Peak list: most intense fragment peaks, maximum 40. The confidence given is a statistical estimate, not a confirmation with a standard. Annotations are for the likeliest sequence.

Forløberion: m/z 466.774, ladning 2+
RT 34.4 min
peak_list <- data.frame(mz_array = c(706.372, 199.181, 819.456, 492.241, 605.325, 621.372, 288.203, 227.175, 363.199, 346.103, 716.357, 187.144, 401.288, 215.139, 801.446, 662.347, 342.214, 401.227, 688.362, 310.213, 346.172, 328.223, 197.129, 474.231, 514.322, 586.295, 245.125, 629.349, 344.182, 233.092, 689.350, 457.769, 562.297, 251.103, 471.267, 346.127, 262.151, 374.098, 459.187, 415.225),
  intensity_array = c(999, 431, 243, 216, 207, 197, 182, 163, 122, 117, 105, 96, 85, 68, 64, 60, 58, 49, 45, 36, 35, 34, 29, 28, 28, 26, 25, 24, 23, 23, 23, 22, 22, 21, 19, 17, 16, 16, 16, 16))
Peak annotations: 262.151: y(2), 363.199: y(3), 492.241: y(4), 605.325: y(5), 706.372: y(6), 819.456: y(7), 227.175: b(2), 328.223: b(3), 245.125: y(2)-NH3, 346.172: y(3)-NH3, 474.231: y(4)-H2O, 688.362: y(6)-H2O, 689.350: y(6)-NH3, 801.446: y(7)-H2O, 401.227: y(7)-H2O^2, 310.213: b(3)-H2O, 199.181: a(2), 457.769: p-H2O^2, 187.144: int(LT-CO), 197.129: int(LT-H2O), 215.139: int(LT), 344.182: int(TLE)
Shortlist:
* ILTLETSR 0.99
Formula: C40H73N11O14 | Matched intensity: 74% | Bonds covered: 6 of 7 | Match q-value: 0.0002 | Organism: Chlorobaculum tepidum | Residues the ladder does not order: S7-R8

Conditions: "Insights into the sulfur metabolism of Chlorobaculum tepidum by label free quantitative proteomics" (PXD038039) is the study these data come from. The sample was obtained from Chlorobaculum tepidum TLS. Conditions of this sample: material: extracellular sulfur globules; time: 20 hours post incubation. Proteolysis: trypsin. Fragmentation by HCD.